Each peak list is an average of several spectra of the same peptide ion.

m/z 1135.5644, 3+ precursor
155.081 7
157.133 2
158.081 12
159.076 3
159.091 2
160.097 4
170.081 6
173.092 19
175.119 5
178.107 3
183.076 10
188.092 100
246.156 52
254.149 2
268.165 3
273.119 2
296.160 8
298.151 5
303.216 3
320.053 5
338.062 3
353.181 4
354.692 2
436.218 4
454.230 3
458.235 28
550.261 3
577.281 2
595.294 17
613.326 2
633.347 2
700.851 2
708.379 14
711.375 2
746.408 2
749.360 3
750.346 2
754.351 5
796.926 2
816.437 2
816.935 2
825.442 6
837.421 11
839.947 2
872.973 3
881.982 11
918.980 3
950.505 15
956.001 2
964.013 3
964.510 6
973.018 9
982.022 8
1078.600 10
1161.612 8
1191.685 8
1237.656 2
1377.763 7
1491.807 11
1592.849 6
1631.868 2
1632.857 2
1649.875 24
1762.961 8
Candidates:
- TAEEAIFAAHLAH[Phospho]EALGTNWLKLEIHPDAR | 99%
Share of listed intensity explained: 58%
Bonds covered: 16 of 29
Residues the ladder does not order: T1-A2, E3-H13, E14-A15, P27-D28
Marked peaks: 246.156 y(2) | 458.235 y(4) | 1649.875 y(14) | 173.092 b(2) | 595.294 y(5) | 950.505 y(8) | 708.379 y(6) | 1491.807 y(12) | 881.982 y(15)++ | 837.421 y(7) | 1078.600 y(9) | 973.018 y(17)-H2O++ | 1191.685 y(10) | 982.022 y(17)++ | 1762.961 y(15) | 1377.763 y(11) | 155.081 b(2)-H2O | 825.442 y(14)++ | 1592.849 y(13) | 298.151 y(5)++ | 175.119 y(1) | 159.076 internal-GT | 872.973 y(15)-H2O++ | 159.091 immonium W | 816.935 y(14)-NH3++ | 746.408 y(12)++ | 1632.857 y(14)-NH3 | 796.926 y(13)++ | 354.692 y(6)++ | 577.281 y(5)-H2O | 273.119 internal-GTN | 816.437 y(14)-H2O++ | 1631.868 y(14)-H2O

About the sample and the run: The analysed material came from Escherichia coli. Fragmentation: HCD.